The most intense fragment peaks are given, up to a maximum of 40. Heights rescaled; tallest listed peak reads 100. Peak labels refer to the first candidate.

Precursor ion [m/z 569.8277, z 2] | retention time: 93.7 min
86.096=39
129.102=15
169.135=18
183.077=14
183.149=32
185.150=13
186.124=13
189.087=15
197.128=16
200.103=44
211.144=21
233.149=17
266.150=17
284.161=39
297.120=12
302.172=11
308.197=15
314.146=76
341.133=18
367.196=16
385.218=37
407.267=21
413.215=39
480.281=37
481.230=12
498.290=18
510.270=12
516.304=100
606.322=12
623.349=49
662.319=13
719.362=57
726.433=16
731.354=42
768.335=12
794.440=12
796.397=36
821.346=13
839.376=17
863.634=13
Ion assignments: 233.15 = y2 | 516.30 = y5 | 726.43 = y7 | 200.10 = b2 | 314.15 = b3 | 413.22 = b4 | 510.27 = b5 | 623.35 = b6 | 302.17 = y3-H2O | 498.29 = y5-H2O | 183.08 = b2-NH3 | 297.12 = b3-NH3 | 606.32 = b6-NH3 | 385.22 = a4 | 169.14 = internal VP-CO | 183.15 = internal PL-CO | 189.09 = internal ST | 197.13 = internal VP | 211.14 = internal PL | 266.15 = internal PVS-H2O | 284.16 = internal PVS | 308.20 = internal PLP | 407.27 = internal VPLP | 86.10 = immonium L/I
Sequences that fit:
1. AQNVPLPVSTL (99%)
Mods: none | Bond coverage: 6 of 10 | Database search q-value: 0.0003 | Protein: Alpha-2-HS-glycoprotein (Ahsg, P29699) | Organism: Mus musculus | Neutral mass: 1137.641 Da | Specificity: one end was not made by the enzyme | Order not fixed by the main ion series: A1-Q2, P7-S9, T10-L11

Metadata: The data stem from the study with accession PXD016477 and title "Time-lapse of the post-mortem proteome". Organism of origin: Mus musculus. Dentaries cleaned, crushed, HCl-demineralised; pellet resuspended in ammonium bicarbonate/DTT/urea, trypsin digested; nano-LC C18 120 min gradient on Q Exactive, DDA top-10, label-free spectral counting. Conditions of this sample: strain: CBB6F1; material: mandible (dentary); genotype: wild type; treatment: post-mortem at 21 °C; time: 24 h post-mortem. Digestion protease: trypsin. The mass spectrometer was Q Exactive.